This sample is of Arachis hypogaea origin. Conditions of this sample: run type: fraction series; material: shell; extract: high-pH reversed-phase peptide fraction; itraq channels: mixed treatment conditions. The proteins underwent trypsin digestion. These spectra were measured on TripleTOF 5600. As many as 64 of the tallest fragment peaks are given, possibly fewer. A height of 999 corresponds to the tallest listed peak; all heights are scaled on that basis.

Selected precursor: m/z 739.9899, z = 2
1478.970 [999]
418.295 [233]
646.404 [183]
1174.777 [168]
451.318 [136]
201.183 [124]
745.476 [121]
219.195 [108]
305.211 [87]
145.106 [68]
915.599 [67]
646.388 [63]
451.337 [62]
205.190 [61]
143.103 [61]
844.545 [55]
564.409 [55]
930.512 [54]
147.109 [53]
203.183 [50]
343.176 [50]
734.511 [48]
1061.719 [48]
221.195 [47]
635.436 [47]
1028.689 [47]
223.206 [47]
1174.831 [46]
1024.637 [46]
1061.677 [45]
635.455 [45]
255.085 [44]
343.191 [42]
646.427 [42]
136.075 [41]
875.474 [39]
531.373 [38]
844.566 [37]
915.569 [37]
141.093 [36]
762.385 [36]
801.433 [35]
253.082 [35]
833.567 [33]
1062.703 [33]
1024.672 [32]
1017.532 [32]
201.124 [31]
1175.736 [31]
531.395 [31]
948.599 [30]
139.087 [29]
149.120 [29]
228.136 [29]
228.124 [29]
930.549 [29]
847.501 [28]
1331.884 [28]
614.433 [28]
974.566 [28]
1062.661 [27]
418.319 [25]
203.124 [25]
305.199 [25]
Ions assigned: 451.32 y1, 564.41 y2, 635.44 y3, 734.51 y4, 833.57 y5, 948.60 y6, 1061.68 y7, 418.30 b1, 531.37 b2, 646.40 b3, 745.48 b4, 844.55 b5, 915.57 b6, 1478.97 precursor, 305.21 cleaved tag
Ranked matches:
- [iTRAQ8plex]-ILDVVALK[iTRAQ8plex], 99%
PTMs: an iTRAQ 8-plex tag on the N-terminus and an iTRAQ 8-plex tag on K8; Calculated monoisotopic mass: 1477.9693 Da; Matched intensity: 49%; Stretches of unproven order: none